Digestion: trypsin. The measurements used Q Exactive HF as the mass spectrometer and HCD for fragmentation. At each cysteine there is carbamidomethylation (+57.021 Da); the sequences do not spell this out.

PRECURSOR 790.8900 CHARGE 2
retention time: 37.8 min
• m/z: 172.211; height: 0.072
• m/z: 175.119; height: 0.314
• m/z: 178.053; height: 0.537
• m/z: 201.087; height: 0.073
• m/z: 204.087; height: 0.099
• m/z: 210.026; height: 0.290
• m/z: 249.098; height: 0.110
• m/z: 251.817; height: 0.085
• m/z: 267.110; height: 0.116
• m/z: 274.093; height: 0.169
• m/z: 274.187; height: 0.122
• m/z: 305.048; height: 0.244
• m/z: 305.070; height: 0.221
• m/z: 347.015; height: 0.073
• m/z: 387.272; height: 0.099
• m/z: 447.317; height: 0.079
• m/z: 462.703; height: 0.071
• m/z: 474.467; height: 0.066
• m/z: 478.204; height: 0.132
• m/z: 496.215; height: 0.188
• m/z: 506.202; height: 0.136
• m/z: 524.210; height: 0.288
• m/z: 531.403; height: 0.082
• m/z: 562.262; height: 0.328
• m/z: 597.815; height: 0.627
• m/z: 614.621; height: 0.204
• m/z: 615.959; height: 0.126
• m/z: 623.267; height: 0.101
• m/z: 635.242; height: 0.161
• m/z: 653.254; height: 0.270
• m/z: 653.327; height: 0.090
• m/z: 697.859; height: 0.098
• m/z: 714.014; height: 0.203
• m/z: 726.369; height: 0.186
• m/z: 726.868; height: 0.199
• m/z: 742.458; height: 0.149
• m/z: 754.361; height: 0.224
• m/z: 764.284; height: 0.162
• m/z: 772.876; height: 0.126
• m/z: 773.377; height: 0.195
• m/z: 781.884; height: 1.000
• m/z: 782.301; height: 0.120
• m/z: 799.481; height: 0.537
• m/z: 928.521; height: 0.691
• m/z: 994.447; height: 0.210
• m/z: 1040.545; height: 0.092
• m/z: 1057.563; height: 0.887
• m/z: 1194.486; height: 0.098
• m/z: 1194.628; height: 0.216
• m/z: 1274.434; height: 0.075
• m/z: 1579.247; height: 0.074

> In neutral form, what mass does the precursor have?
1579.765 Da, i.e. (m/z − 1.00728) × 2.

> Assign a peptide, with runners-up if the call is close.
EGAEHEEGGNAILVR, 0.99

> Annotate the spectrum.
175.119 = y1; 201.087 = internal AE; 249.098 = internal EH-H2O; 267.110 = internal EH; 274.187 = y2; 387.272 = y3; 496.215 = a5; 506.202 = b5-H2O; 524.210 = b5; 597.815 = y11 2+; 635.242 = b6-H2O; 653.254 = b6; 653.327 = y12-H2O 2+; 697.859 = y13 2+; 726.369 = y14 2+; 726.868 = y14 2+ iso1; 742.458 = y7; 764.284 = b7-H2O; 781.884 = prec-H2O 2+; 782.301 = b7; 799.481 = y8; 928.521 = y9; 1040.545 = y10-NH3; 1057.563 = y10; 1194.628 = y11

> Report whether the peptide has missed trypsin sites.
Zero.

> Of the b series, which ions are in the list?
b5, b6 and b7.

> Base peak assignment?
Identity of m/z 781.884: prec-H2O 2+ - the whole peptide after loss of water.